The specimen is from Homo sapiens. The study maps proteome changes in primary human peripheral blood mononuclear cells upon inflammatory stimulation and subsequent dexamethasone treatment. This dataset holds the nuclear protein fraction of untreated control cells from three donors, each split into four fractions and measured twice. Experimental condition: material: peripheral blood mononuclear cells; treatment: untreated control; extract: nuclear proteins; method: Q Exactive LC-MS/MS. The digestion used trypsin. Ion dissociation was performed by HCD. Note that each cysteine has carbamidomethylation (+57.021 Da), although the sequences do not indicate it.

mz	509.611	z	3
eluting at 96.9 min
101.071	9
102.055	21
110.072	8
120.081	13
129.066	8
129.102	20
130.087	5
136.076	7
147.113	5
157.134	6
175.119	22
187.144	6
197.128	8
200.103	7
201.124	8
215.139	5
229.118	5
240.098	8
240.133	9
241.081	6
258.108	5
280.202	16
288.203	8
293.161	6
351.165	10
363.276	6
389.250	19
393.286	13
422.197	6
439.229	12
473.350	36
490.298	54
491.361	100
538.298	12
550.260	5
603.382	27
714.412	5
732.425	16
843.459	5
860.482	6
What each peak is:
ion	m/z
y1	175.119
y2	288.203
y3	389.250
y4	490.298
y5	603.382
y6	732.425
y7	860.482
b2	240.133
b4	439.229
b5	538.298
y6-H2O	714.412
y7-NH3	843.459
b3-H2O	293.161
Q immonium	101.071
E immonium	102.055
Candidate: [Gln->pyro-Glu]-QKAQVEQELTTLR
Match confidence: 0.99
Elemental formula: C65H111N19O23
Calculated mass: 1525.8100 Da
Share of listed intensity explained: 42%
Backbone bonds with an ion: 10 of 12
Protein: Plectin (PLEC, Q15149)
Residues: 2317-2329
Order taken from the database: Q1-K2, A3-Q4